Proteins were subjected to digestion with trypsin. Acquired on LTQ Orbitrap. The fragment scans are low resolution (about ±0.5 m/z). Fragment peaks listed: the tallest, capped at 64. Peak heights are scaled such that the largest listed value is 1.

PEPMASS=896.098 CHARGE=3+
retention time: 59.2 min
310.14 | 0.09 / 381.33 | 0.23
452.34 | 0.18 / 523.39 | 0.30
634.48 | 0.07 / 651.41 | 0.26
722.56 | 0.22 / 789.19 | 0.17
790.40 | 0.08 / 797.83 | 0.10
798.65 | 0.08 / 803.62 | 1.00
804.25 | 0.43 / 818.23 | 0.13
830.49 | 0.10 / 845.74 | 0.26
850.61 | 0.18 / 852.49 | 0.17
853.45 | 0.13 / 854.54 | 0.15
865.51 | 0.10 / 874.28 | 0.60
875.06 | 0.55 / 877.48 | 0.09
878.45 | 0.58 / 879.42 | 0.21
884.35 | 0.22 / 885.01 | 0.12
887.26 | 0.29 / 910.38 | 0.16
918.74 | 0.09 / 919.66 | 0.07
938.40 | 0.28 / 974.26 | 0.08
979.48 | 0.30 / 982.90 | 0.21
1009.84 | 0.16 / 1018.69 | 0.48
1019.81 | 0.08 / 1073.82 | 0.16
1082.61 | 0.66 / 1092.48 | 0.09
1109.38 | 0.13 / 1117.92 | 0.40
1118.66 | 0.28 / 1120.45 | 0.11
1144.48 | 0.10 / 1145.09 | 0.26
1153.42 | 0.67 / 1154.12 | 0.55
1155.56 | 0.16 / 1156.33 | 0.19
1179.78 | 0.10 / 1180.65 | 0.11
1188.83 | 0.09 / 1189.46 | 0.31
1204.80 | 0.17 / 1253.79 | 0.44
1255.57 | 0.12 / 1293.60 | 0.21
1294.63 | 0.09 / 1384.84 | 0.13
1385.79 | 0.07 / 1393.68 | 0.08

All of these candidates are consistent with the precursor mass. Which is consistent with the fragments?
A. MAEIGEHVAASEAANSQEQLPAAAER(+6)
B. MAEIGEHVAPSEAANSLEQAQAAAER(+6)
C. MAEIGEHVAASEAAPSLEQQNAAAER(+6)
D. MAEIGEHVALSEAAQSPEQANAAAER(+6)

Best fit: B

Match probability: 0.99
Fragment ions:
mz,ion
1153.42,b23++
1082.61,b21++
1018.69,b20++
1253.79,b25++
1117.92,b22++
1189.46,b24++
979.48,y9
523.39,y5
938.40,b9
651.41,y6
381.33,y3
722.56,y7
1293.60,y12
982.90,b19++
850.61,y8
452.34,y4
854.54,b17++
1179.78,y11
797.83,b16++
1294.63,y12 13C
310.14,y2
1092.48,y10
974.26,b19-H2O++
1393.68,b14
634.48,y6-NH3